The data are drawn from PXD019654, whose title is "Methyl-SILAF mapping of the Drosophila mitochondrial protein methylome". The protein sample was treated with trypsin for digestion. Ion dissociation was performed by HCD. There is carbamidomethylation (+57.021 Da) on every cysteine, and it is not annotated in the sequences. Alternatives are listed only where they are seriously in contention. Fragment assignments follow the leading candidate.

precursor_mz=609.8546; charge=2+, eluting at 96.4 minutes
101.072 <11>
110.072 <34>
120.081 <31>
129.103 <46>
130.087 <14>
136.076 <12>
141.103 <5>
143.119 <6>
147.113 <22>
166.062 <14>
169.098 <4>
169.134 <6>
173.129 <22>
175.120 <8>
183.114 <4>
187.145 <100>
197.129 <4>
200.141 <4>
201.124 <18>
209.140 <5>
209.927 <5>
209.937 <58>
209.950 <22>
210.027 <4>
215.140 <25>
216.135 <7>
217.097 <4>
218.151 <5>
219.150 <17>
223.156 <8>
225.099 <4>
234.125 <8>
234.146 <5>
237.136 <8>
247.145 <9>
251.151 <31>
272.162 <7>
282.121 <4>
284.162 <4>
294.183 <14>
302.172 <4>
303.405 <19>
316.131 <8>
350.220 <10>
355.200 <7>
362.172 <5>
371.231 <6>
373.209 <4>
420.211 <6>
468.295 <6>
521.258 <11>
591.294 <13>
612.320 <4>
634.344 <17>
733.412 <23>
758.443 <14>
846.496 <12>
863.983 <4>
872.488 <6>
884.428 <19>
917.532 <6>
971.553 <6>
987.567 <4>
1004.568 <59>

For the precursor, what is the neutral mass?
1217.695 Da, where the mass equals 2 times (m/z − 1.00728).

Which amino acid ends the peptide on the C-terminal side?
Lysine (K).

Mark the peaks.
147.113 (y1 +K), 420.211 (y4 +GSE), 521.258 (y5 +T), 634.344 (y6 +L), 733.412 (y7 +V), 846.496 (y8 +I), 917.532 (y9 +A), 1004.568 (y10 +S), 215.140 (b2 +TI), 302.172 (b3 +S), 373.209 (b4 +A), 129.103 (y1-H2O), 130.087 (y1-NH3), 197.129 (b2-H2O), 284.162 (b3-H2O), 355.200 (b4-H2O), 187.145 (a2), 272.162 (ISA internal), 371.231 (SAIV internal)

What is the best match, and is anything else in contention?
1. TISAIVLTGSEK (prob. 0.98)

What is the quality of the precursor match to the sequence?
A theoretical m/z of 609.8506 puts the error at +6.5 ppm.

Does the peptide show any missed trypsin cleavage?
Missed sites: 0.

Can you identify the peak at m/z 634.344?
The ion observed at m/z 634.344 is y6. It represents the last 6 residues (LTGSEK), charge 1+.

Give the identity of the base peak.
The ion observed at m/z 187.145 is a2. It represents the first 2 residues (TI), charge 1+, minus CO.